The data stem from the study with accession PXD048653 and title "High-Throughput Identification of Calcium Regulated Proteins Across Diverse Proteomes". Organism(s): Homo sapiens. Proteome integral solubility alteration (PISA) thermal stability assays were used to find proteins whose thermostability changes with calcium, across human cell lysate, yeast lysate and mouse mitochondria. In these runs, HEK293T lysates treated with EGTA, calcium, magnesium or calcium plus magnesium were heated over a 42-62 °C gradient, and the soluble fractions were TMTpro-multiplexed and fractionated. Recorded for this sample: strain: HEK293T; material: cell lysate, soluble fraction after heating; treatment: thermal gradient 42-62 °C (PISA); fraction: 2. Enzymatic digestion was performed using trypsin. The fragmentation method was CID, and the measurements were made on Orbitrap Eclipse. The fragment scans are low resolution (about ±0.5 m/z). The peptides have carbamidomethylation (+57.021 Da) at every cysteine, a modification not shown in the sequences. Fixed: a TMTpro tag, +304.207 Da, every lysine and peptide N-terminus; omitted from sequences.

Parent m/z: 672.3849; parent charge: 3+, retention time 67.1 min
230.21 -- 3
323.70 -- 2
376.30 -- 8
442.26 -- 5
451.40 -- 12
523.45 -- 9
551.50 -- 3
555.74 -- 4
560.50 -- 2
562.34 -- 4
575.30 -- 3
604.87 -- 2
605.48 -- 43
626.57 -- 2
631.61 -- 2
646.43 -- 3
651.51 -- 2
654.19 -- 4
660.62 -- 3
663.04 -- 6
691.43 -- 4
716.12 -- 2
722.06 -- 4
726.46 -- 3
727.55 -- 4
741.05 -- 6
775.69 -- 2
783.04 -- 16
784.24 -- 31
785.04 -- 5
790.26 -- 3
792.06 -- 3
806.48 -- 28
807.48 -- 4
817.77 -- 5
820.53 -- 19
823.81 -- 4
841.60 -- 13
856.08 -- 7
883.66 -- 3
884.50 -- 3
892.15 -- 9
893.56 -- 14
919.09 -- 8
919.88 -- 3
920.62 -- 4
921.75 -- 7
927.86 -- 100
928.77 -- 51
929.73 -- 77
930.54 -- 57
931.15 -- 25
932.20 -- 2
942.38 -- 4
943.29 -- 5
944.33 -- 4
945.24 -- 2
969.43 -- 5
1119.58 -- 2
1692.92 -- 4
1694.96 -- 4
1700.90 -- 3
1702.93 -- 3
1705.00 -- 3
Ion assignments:
376.30 b1
451.40 y1
562.34 b2
605.48 y4++
663.04 y5++
691.43 b3
727.55 y6++
783.04 b7++
806.48 b4
807.48 b4 M+1
820.53 y7++
883.66 y2
969.43 b5
Best candidate: AWEDYYKK, 0.99
Elemental formula: C77[13C]21H146N14[15N]6O24
Calculated monoisotopic mass: 2014.1345 Da
Precursor error: -0.8 ppm
Matched intensity: 23%
Bond coverage: 7 of 7
Protein: Far upstream element-binding protein 3 (FUBP3, Q96I24)
Location: 519-526
Taxon: Homo sapiens
Stretches of unproven order: none